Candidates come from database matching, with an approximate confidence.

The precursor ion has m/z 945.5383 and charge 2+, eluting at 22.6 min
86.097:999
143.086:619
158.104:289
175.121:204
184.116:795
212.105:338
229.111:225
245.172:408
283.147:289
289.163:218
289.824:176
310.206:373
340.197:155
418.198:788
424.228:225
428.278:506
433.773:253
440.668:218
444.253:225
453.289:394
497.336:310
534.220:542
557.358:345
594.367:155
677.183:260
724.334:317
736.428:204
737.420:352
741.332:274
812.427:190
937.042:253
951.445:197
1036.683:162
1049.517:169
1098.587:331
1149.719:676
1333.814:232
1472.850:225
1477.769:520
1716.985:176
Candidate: SLSLRPVLLVAPPEQDR - 90%
Mods: none; Error: -6.0 ppm; Share of listed intensity explained: 36%; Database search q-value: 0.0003; Protein: LHFPL tetraspan subfamily member 5 protein isoform X1 (100576826, A0A7M7LSG8); Location: 238-254; Taxon: Apis mellifera; Stretches of unproven order: S1-R5, P6-L8, L9-A11, P12-E14, Q15-D16
Identified fragments: imm. L/I 86.10; y1 175.12; int. PVL 310.21; y3 418.20; b8^2 433.77; b5 557.36; y6-17 724.33; b7-17 736.43; y6 741.33; prec-17^2 937.04; b11 1149.72; b14 1472.85

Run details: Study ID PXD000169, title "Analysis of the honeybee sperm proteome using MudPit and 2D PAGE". The sample originates from Apis mellifera. Conditions of this sample: material: sperm; time: adult male, 2-3 weeks after emergence; method: MudPIT, strong cation exchange then C18, Agilent QTOF. The peptides result from digestion with trypsin.